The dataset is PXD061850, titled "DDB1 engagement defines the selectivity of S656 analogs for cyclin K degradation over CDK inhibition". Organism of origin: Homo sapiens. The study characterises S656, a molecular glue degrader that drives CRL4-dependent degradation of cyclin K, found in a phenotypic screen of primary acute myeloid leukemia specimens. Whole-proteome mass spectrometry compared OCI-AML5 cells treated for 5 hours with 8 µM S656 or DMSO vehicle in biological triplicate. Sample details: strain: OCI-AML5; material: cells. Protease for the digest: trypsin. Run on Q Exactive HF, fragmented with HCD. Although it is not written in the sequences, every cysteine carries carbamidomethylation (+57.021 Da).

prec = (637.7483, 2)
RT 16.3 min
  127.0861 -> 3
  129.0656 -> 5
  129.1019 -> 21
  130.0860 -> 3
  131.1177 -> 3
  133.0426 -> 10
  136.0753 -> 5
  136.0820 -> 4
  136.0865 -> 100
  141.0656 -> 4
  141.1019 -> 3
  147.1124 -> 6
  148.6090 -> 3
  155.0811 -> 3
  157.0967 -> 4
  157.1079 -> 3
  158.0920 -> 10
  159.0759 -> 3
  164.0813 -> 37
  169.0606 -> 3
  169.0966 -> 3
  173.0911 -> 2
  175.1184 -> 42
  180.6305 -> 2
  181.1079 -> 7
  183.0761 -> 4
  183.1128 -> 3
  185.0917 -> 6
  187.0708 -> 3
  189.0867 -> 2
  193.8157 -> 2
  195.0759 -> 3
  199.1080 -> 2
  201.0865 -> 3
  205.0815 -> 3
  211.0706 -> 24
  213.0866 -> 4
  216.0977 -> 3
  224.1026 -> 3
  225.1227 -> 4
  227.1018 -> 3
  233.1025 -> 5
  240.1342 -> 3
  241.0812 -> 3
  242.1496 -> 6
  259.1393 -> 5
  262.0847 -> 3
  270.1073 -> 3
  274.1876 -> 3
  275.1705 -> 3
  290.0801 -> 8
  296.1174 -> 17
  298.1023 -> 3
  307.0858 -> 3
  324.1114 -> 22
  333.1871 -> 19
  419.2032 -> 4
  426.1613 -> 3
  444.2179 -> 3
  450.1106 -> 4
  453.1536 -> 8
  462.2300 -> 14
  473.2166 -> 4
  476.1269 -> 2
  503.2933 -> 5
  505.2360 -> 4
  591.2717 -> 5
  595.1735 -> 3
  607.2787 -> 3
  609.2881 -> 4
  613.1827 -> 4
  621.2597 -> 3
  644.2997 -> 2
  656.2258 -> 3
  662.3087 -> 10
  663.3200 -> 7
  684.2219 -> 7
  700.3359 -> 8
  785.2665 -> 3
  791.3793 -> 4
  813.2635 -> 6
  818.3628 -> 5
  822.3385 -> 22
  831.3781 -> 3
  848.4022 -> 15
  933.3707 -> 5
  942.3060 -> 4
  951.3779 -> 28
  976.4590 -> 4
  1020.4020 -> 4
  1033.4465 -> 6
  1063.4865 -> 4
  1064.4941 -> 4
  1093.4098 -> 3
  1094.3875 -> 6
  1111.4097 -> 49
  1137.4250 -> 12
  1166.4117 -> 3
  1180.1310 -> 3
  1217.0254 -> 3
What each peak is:
175.1184  y1
333.1871  y3
462.2300  y4
591.2717  y5
662.3087  y6
822.3385  y7
951.3779  y8
1111.4097  y9
164.0813  b1
324.1114  b2
453.1536  b3
613.1827  b4
684.2219  b5
813.2635  b6
942.3060  b7
157.1079  y1-H2O
158.0920  y1-NH3
259.1393  y2-NH3
444.2179  y4-H2O
644.2997  y6-H2O
933.3707  y8-H2O
1093.4098  y9-H2O
1094.3875  y9-NH3
595.1735  b4-H2O
136.0865  a1
296.1174  a2
656.2258  a5
785.2665  a6
141.0656  int. GT-H2O
159.0759  int. GT
169.0606  int. EG-H2O
173.0911  int. AE-CO
183.0761  int. AE-H2O
187.0708  int. EG
201.0865  int. AE
262.0847  int. CE-CO
290.0801  int. CE
450.1106  int. CEC
133.0426  immonium C(cam)
Potential peptides:
- [+26.0157]-HCECAEEGTR (fairly high)
Bond coverage: 8 of 9; Source protein: Cullin-associated NEDD8-dissociated protein 1 (CAND1, Q86VP6); Residues: 939-948; Species: Homo sapiens; Neutral mass: 1273.482 Da; Order taken from the database: G8-T9